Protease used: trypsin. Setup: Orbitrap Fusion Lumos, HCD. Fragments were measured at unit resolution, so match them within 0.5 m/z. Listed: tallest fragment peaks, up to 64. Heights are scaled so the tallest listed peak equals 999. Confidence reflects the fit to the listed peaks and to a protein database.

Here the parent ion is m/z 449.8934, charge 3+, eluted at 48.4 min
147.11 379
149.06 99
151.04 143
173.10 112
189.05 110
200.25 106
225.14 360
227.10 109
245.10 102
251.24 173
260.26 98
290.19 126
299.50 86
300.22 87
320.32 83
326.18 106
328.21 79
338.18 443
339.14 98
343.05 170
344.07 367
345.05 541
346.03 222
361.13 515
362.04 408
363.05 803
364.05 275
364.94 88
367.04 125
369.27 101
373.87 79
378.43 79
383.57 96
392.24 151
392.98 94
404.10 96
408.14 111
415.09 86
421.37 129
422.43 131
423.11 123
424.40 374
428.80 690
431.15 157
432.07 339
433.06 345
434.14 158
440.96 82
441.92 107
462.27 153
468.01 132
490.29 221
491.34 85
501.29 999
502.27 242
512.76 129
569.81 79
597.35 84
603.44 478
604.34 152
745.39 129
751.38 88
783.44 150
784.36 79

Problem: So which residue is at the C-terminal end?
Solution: Lysine, i.e. K.

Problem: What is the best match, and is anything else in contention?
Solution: HSLM[Dioxidation]PM[Oxidation]LETLK [probable, 90%]

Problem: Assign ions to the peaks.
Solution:
147.11 y1
225.14 b2
251.24 b4²⁺
260.26 y2
338.18 b3
361.13 y3
424.40 y7²⁺
490.29 y4
491.34 y4 iso1
501.29 b4
502.27 b4 iso1
603.44 y5
604.34 y5 iso1
745.39 b6

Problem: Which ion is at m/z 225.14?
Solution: m/z 225.14 is identified as b2, representing the first 2 residues (HS), charge 1+.